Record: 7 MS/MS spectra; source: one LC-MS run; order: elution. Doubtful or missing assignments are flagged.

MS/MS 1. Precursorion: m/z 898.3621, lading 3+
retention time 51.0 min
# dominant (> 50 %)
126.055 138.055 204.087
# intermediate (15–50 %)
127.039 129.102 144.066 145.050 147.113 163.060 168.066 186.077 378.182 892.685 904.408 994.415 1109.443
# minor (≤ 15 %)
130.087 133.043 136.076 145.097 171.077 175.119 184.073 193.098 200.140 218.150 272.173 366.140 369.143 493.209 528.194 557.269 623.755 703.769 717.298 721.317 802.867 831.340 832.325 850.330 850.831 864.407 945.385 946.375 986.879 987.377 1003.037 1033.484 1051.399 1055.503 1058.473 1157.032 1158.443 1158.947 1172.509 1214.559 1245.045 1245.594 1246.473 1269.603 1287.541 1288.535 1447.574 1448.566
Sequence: (+57.02)-RDEVC(+57.02)NNINDC(+57.02)HDGTDEVDC(+57.02)AK (prob. 30%); or RD(+57.02)EVC(+57.02)NNINDC(+57.02)HDGTDEVDC(+57.02)AK (prob. 15%); or RDE(+57.02)VC(+57.02)NNINDC(+57.02)HDGTDEVDC(+57.02)AK (prob. 15%); or anything else (prob. 40%)
Annotated peaks (top candidate):
y1-H2O+ 129.102
y1-NH3+ 130.087
immonium C(cam) 133.043
y1+ 147.113
y2-H2O+ 200.140
y2+ 218.150
y3+ 378.182
y4+ 493.209
b4+ 557.269
y11++ 623.755
y12++ 703.769
b5+ 717.298
y6+ 721.317
b6+ 831.340
b13++ 850.330
b13++ 13C 850.831
precursor-NH3+++ 892.685
b7+ 945.385
b16++ 986.879
b16++ 13C 987.377
y9+ 994.415
b17++ 1051.399
b8+ 1058.473
y10+ 1109.443
b19++ 1158.443
b19++ 13C 1158.947
b9+ 1172.509
b10+ 1287.541
b10+ 13C 1288.535
b11+ 1447.574
b11+ 13C 1448.566

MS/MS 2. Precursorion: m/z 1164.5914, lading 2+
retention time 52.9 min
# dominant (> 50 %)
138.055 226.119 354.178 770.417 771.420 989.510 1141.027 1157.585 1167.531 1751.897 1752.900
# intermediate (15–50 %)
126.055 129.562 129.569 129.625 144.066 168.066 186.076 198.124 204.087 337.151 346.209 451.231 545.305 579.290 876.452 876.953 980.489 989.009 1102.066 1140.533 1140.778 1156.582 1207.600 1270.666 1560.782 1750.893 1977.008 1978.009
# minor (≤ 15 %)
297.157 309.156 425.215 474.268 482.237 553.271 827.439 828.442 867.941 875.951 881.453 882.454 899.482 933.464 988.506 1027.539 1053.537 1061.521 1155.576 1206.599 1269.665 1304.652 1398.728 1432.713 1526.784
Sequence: (+57.02)-APQPQPQQQLEQQPQAQQAK (prob. 40%); or anything else (prob. 60%)
Annotated peaks:
a2+ 198.124
b2+ 226.119
PQA internal 297.157
b3-NH3+ 337.151
y3+ 346.209
b3+ 354.178
QPQA internal 425.215
b4+ 451.231
y4+ 474.268
QPQQ internal 482.237
y5+ 545.305
PQAQQ internal 553.271
b5+ 579.290
y7+ 770.417
y8-NH3+ 881.453
y10+ 1155.576
b10-NH3+ 1156.582

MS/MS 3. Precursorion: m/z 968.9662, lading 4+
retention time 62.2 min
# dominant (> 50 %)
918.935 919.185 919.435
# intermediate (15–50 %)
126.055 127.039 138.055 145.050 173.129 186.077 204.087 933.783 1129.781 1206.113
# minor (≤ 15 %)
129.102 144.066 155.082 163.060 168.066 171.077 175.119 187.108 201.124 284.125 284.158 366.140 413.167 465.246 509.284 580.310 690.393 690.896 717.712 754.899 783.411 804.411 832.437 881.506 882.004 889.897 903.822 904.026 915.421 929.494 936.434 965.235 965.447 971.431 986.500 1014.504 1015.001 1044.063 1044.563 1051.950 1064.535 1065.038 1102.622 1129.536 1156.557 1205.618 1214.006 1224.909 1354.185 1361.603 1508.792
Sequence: unknown

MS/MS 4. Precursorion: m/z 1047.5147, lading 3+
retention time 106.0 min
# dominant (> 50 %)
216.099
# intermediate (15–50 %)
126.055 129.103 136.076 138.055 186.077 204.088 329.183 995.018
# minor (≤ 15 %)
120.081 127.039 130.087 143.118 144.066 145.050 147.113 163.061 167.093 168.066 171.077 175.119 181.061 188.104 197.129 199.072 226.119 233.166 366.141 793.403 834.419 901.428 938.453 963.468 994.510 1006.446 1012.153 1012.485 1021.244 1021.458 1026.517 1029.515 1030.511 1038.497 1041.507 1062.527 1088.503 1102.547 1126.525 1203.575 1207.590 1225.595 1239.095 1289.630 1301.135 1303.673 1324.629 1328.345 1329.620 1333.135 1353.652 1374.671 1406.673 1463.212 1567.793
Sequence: SQIFSTASDNQH(+57.02)TVTIQVYEGERPM(+15.99)TK (prob. 50%); or SQIFSTASDNQH(+57.02)TVTIQVYEGERP(+15.99)MTK (prob. 20%); or anything else (prob. 30%)
Annotated peaks (top candidate):
immonium F 120.081
y1-H2O+ 129.103
y1-NH3+ 130.087
immonium Y 136.076
y1+ 147.113
a2+ 188.104
b2-NH3+ 199.072
b2+ 216.099
b3+ 329.183
y7+ 834.419
y8+ 963.468
precursor-H2O+++ 1041.507
y9-CH4SO+ 1062.527
y18++ 1102.547
y9+ 1126.525
y20++ 1203.575
y10-H2O+ 1207.590
y10+ 1225.595
y21++ 1239.095
y22++ 1289.630
y23-CH4SO++ 1301.135
y23-NH3++ 1324.629
y23++ 1333.135
y11+ 1353.652
y24-CH4SO++ 1374.671
y24++ 1406.673
y25++ 1463.212
y13+ 1567.793

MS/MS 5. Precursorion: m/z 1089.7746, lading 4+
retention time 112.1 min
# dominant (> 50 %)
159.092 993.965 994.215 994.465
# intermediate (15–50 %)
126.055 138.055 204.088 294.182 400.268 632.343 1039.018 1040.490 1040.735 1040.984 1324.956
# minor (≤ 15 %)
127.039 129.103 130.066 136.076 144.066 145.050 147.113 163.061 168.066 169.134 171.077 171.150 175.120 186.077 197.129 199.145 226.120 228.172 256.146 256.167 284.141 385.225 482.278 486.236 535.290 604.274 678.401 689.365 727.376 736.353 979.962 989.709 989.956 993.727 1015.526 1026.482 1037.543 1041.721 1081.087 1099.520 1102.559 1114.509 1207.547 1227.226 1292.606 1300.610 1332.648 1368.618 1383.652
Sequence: VVWPPVPETNGYHNPQQQSPVYDNNAQH(+57.02)SPSAQPPYQK (prob. 30%); or VVWPPVPETNGYHNPQQQSPVYD(+57.02)NNAQHSPSAQPPYQK (prob. 5%); or anything else (prob. 65%)
Annotated peaks (top candidate):
y1-H2O+ 129.103
immonium Y 136.076
y1+ 147.113
immonium W 159.092
a2+ 171.150
b2+ 199.145
PPV internal 294.182
b3+ 385.225
b4+ 482.278
QPPY internal 486.236
y4+ 535.290
y5+ 632.343
b6+ 678.401
y9+ 1015.526
y19++ 1099.520
y10+ 1102.559
y24++ 1383.652

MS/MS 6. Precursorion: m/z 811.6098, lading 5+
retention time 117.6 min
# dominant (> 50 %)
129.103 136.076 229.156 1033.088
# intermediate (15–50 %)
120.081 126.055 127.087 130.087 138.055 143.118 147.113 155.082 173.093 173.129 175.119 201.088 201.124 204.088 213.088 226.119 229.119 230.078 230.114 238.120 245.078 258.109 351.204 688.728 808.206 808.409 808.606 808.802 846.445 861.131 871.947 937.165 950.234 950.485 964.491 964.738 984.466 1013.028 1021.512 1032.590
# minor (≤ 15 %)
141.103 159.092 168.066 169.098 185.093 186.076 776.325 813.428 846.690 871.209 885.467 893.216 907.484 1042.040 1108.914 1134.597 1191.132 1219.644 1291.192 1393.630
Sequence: unassigned

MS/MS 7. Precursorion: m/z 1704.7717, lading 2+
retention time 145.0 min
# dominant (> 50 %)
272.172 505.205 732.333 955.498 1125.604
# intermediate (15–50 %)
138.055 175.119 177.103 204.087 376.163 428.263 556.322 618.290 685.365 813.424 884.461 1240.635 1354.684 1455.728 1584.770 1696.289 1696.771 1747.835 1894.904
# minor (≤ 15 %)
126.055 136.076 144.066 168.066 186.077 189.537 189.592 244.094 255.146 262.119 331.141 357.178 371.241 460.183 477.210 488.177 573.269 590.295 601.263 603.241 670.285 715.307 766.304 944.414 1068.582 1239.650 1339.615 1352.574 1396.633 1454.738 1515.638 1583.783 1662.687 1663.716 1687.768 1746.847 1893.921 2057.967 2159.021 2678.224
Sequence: (+57.02)-FGNEINPDGSYTYFYETNNGIAAQEQGVPR (prob. 75%); or anything else (prob. 25%)
Annotated peaks:
immonium Y 136.076
y1+ 175.119
a1+ 177.103
NE internal 244.094
y2-NH3+ 255.146
b2+ 262.119
y2+ 272.172
NEI internal 357.178
y3+ 371.241
b3+ 376.163
y4+ 428.263
a4+ 477.210
b4-NH3+ 488.177
b4+ 505.205
y5+ 556.322
a5+ 590.295
b5-NH3+ 601.263
b5+ 618.290
y6+ 685.365
b6-NH3+ 715.307
b6+ 732.333
y7+ 813.424
y8+ 884.461
b8+ 944.414
y9+ 955.498
y10+ 1068.582
y11+ 1125.604
y12+ 1239.650
b12+ 1352.574
y14+ 1454.738
b13+ 1515.638
y15+ 1583.783
y16+ 1746.847
y17+ 1893.921

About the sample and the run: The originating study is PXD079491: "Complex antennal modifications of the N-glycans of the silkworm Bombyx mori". Source organism: Bombyx mori. Experimental condition: extract: HILIC glycopeptide enrichment, trypsin in-solution digest. The protease here was trypsin. For these measurements the instrument was Q Exactive HF and fragmentation was done by HCD.